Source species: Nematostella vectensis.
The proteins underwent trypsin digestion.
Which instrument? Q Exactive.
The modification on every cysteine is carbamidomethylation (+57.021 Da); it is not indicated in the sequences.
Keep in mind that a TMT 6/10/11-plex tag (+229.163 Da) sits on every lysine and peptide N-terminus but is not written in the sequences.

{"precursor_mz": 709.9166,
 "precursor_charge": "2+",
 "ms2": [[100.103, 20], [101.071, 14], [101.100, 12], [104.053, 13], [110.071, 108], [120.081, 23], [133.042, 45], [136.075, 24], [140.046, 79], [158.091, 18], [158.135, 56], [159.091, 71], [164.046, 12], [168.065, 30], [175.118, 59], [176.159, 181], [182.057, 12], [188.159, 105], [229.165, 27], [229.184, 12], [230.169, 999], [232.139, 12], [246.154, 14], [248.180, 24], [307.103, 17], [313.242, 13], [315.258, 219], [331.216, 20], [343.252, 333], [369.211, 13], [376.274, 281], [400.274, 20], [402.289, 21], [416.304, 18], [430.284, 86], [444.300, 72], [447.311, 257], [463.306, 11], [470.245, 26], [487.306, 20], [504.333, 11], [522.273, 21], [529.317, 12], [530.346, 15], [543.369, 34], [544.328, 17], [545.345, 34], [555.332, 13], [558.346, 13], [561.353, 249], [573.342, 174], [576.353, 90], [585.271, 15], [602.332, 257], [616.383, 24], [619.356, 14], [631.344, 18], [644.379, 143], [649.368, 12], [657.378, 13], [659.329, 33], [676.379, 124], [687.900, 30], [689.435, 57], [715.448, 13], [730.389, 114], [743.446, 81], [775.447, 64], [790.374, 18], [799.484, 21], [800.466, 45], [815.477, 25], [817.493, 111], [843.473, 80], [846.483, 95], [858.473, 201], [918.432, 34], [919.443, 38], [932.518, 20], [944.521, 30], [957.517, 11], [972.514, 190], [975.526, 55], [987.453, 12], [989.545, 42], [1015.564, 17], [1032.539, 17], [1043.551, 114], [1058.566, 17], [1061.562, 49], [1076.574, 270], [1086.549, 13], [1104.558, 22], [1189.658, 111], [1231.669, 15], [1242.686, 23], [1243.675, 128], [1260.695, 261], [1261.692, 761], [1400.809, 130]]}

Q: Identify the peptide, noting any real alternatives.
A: LSGDQLEAK (prob. 99%)

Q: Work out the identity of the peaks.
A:
101.07 imm. Q
230.17 tag ion
315.26 a1+
343.25 b1+
376.27 y1+
402.29 a2+
430.28 b2+
447.31 y2+
487.31 b3+
558.35 y3-H2O+
576.35 y3+
602.33 b4+
689.44 y4+
730.39 b5+
799.48 y5-H2O+
800.47 y5-NH3+
815.48 a6+
817.49 y5+
843.47 b6+
932.52 y6+
944.52 a7+
972.51 b7+
989.55 y7+
1043.55 b8+
1058.57 y8-H2O+
1076.57 y8+